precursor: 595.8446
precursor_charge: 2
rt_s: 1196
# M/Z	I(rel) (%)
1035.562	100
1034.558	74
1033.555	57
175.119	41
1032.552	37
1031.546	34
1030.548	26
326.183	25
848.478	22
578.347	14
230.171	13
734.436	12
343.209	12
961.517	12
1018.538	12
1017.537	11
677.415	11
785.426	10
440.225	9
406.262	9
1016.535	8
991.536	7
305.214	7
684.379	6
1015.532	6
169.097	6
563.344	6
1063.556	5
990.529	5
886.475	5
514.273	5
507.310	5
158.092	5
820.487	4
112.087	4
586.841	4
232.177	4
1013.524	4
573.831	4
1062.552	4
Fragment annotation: 112.087 [imm(R-NH3)], 158.092 [y1-NH3+], 175.119 [y1+], 305.214 [intact tag], 326.183 [y3-NH3+], 343.209 [y3+], 406.262 [b1+], 440.225 [y4-NH3+], 507.310 [b2+], 514.273 [y5+], 578.347 [b3+], 586.841 [precursor-H2O++], 677.415 [b4+], 684.379 [y7+], 734.436 [b5+], 785.426 [y8+], 820.487 [a6+], 848.478 [b6+]
Candidates:
#1 [TMTpro]-TTAVGNPAR: 99%
Monoisotopic mass: 1189.6740 Da | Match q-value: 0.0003 | Observed mass: 1189.675 Da | Residues whose order the peaks leave open: P7-A8

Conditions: The sample under study is from Arabidopsis thaliana. Conditions of this sample: material: seedlings; medium: MS solid medium. Protein cleavage by trypsin. Tandem mass spectra were obtained on Q Exactive HF by means of HCD fragmentation.